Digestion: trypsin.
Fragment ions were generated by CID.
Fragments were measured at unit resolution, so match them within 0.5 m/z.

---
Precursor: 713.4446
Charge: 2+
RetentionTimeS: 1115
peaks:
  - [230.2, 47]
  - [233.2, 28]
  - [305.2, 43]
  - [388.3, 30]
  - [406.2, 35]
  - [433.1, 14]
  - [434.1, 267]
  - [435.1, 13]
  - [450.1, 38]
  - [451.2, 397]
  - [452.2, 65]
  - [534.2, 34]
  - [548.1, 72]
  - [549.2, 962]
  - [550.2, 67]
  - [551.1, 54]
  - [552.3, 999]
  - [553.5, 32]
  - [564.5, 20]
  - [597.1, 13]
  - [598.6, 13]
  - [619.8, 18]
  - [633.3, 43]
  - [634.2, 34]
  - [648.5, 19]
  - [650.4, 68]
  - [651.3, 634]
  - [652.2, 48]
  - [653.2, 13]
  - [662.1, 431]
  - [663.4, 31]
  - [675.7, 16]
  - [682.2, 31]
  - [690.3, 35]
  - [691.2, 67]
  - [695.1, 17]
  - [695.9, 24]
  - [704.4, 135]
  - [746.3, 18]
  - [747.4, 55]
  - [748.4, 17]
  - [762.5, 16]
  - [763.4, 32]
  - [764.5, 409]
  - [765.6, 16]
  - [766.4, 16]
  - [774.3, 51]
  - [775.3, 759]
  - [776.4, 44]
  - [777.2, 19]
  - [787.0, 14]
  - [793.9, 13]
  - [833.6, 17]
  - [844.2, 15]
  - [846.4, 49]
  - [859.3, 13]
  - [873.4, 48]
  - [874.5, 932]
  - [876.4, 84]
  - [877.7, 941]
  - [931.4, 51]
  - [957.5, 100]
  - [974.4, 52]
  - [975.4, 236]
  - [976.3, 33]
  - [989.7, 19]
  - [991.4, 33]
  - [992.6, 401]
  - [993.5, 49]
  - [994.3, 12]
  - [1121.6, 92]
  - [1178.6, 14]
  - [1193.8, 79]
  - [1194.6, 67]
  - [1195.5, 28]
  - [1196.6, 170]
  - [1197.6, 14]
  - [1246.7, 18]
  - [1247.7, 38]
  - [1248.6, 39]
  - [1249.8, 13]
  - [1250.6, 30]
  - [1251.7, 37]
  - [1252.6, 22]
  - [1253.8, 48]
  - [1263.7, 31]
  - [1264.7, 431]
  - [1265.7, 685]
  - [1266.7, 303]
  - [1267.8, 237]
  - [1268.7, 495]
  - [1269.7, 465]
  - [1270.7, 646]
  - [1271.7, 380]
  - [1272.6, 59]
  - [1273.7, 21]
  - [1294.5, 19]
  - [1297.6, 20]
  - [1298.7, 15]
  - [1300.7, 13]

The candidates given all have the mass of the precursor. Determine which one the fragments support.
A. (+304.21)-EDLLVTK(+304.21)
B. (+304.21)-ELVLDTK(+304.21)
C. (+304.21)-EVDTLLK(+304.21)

A fits best.

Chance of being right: 0.99
Identified fragments: a1 406.2; b1 434.1; b1 M+1 435.1; y1 451.2; y1 M+1 452.2; y2-H2O 534.2; b2 549.2; b2 M+1 550.2; y2 552.3; y2 M+1 553.5; y3-H2O 633.3; y3 651.3; y3 M+1 652.2; b3 662.1; precursor-H2O++ 704.4; y4 764.5; y4 M+1 765.6; b4 775.3; b4 M+1 776.4; a5 846.4; b5 874.5; y5 877.7; b6-H2O 957.5; b6 975.4; b6 M+1 976.3; y6 992.6; y6 M+1 993.5